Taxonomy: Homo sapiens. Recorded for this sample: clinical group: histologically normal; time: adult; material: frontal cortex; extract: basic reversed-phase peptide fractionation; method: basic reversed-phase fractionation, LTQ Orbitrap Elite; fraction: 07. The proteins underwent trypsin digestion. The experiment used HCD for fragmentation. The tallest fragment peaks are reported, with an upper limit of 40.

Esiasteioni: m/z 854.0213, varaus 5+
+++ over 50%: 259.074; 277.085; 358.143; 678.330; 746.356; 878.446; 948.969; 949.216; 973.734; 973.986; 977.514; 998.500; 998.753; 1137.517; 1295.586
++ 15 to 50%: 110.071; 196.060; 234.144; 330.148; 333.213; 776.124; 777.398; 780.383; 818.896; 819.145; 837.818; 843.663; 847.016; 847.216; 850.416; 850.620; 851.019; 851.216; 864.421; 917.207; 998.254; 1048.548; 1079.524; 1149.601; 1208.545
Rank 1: EM[+15.9949]VVQVEREKTEAEPTHVNEEKLEHETAVTVSEEVSK (fairly confident)
Formula: C179H293N49O69S
Monoisotopic mass: 4265.0645 Da
Backbone bonds with an ion: 10 of 36
Measured neutral mass: 4265.070 Da
Assignments: {"imm. H": 110.071, "y(2)": 234.144, "b(2)-H2O": 259.074, "b(2)": 277.085, "y(3)": 333.213, "b(3)-H2O": 358.143, "y(6)": 678.330, "y(7)": 777.398, "precursor-H2O^5": 850.416, "precursor-NH3^5": 850.620, "y(8)": 878.446, "y(9)": 977.514, "y(10)": 1048.548, "y(19)++": 1079.524, "y(11)": 1149.601}